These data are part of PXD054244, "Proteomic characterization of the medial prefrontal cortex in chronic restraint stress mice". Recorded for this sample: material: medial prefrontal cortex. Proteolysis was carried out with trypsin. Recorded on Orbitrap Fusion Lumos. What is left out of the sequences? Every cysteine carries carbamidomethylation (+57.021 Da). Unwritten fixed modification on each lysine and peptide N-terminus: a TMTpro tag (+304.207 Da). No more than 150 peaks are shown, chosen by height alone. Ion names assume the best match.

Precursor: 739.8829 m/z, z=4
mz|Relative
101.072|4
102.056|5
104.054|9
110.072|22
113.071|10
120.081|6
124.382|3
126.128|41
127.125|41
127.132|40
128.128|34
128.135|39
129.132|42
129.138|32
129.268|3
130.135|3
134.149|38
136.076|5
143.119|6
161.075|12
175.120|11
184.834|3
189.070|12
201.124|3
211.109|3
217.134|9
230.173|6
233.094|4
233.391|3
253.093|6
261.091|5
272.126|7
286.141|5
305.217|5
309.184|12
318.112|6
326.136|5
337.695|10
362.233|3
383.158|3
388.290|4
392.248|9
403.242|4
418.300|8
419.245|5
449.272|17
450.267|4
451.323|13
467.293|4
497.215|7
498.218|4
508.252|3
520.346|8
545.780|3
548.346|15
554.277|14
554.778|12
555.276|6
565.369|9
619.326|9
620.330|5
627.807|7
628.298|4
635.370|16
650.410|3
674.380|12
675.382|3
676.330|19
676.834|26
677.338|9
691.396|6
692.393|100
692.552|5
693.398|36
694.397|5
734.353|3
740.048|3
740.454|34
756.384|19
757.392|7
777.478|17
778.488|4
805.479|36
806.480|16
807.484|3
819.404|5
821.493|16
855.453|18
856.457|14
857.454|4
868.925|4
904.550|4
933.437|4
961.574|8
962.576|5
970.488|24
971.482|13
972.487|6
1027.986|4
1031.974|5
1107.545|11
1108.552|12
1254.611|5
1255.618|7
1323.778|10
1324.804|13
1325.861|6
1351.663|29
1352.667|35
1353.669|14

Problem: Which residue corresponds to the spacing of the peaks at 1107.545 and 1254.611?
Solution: They sit 147.066 apart, and that matches phenylalanine (F) (residue mass 147.068).

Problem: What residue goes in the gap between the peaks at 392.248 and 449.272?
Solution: Gap of 57.024 observed, consistent with residue mass 57.021 for glycine (G).

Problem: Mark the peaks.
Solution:
- 175.120: y1
- 419.245: y3
- 619.326: y5
- 756.384: y6
- 855.453: y7
- 970.488: y8
- 1107.545: y9
- 554.277: y9^2+
- 1254.611: y10
- 627.807: y10^2+
- 1351.663: y11
- 676.330: y11^2+
- 392.248: b1
- 449.272: b2
- 548.346: b3
- 635.370: b4
- 692.393: b5
- 805.479: b6
- 904.550: b7
- 961.574: b8
- 674.380: b5-H2O
- 520.346: a3
- 777.478: a6
- 161.075: int GM-CO
- 189.070: int GM
- 233.094: int ME-CO
- 253.093: int HD
- 261.091: int ME
- 272.126: int VDG
- 286.141: int DGL
- 318.112: int GME
- 497.215: int PFHD
- 102.056: Imm-E
- 104.054: Imm-M
- 110.072: Imm-H
- 120.081: Imm-F
- 305.217: intact tag
- 126.128: reporter ion
- 127.125: reporter ion
- 127.132: reporter ion
- 128.128: reporter ion
- 128.135: reporter ion
- 129.132: reporter ion
- 129.138: reporter ion
- 130.135: reporter ion
- 134.149: reporter ion
- 498.218: int PFHD 13C
- 554.778: y9^2+ 13C
- 555.276: y9^2+ 13C2
- 620.330: y5 13C
- 675.382: b5-H2O 13C
- 676.834: y11^2+ 13C
- 677.338: y11^2+ 13C2
- 693.398: b5 13C
- 694.397: b5 13C2
- 757.392: y6 13C
- 778.488: a6 13C
- 806.480: b6 13C
- 807.484: b6 13C2
- 856.457: y7 13C
- 857.454: y7 13C2
- 962.576: b8 13C
- 1108.552: y9 13C
- 1255.618: y10 13C
- 1352.667: y11 13C
- 1353.669: y11 13C2

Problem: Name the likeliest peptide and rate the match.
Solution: {"SGVSGIVGMEVDGLPFHDVHAEMIR": 0.99}